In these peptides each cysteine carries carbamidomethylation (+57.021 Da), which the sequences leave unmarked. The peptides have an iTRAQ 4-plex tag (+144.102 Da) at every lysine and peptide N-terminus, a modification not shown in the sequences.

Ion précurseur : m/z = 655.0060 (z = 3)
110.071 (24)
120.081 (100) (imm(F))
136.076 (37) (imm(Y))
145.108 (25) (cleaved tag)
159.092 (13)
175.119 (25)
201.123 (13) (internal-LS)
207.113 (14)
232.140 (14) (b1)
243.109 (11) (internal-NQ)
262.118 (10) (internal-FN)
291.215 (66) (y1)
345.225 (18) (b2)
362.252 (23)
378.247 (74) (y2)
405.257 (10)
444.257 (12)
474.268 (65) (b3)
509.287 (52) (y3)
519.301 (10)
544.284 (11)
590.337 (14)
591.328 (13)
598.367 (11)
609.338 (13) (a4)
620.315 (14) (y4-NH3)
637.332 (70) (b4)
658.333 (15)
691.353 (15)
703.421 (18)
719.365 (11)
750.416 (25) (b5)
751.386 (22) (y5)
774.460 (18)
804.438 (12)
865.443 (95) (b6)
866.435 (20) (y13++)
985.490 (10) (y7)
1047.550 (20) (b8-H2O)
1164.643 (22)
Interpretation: SLEYLDLSFNQMSK (prob. 99%)
Modifications: only the fixed ones
Chemical formula: C82[13C]6H139N19[15N]2O27S
Monoisotopic mass: 1962.0012 Da
Mass error: -2.6 ppm
Intensity explained: 73%
Precursor neutral mass: 1961.996 Da

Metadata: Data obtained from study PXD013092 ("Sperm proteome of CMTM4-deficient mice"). Organism of origin: Mus musculus. Recorded for this sample: material: sperm; itraq mix: Cmtm4 knockout and wild type. Proteolysis was carried out with trypsin. Instrument used: Q Exactive.